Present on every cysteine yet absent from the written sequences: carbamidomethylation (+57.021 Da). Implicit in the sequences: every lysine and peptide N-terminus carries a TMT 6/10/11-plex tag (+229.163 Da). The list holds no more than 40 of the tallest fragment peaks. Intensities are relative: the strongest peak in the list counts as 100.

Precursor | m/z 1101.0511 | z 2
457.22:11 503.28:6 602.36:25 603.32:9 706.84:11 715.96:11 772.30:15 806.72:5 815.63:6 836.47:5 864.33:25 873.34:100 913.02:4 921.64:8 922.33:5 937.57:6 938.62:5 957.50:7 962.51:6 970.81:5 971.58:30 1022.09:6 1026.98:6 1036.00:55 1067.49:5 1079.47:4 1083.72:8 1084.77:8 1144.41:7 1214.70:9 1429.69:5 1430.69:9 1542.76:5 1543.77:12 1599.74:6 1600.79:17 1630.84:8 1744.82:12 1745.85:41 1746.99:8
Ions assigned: 457.22 [y4] | 772.30 [y7 +LSD] | 1599.74 [y14] | 503.28 [b2 +SW] | 602.36 [b3 +V] | 836.47 [b5 +PH] | 937.57 [b6 +T] | 1429.69 [b10] | 1542.76 [b11 +L] | 1744.82 [b13 +SD] | 873.34 [b13++] | 921.64 [b14++ +P] | 1036.00 [b16++ +VE] | 603.32 [b3 M+1]
Candidate sequences:
* SWVPHTFESELSDPVEL (prob. 0.99)
PTMs: only the fixed ones; Molecular formula: C98[13C]4H150N21[15N]O32; Monoisotopic mass: 2200.0891 Da; Explained intensity: 50%; Bonds covered: 9 of 16; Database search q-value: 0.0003; Protein: Alpha-1B-glycoprotein (A1BG, P04217); Protein's organism: Homo sapiens; Observed mass: 2200.088 Da

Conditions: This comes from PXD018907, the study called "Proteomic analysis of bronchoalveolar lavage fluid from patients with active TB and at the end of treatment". Organism: Homo sapiens. Conditions of this sample: material: bronchoalveolar lavage fluid supernatant; mixed groups: active TB pretreatment and end of treatment in one TMT set; extract: albumin and IgG depleted, C18 StageTip fractionated peptides; fraction: fraction 3. Proteolytic enzyme: trypsin. Instrument used: Orbitrap Fusion Lumos. Fragmentation used: CID. Low-resolution MS/MS; allow 0.5 m/z on fragment masses.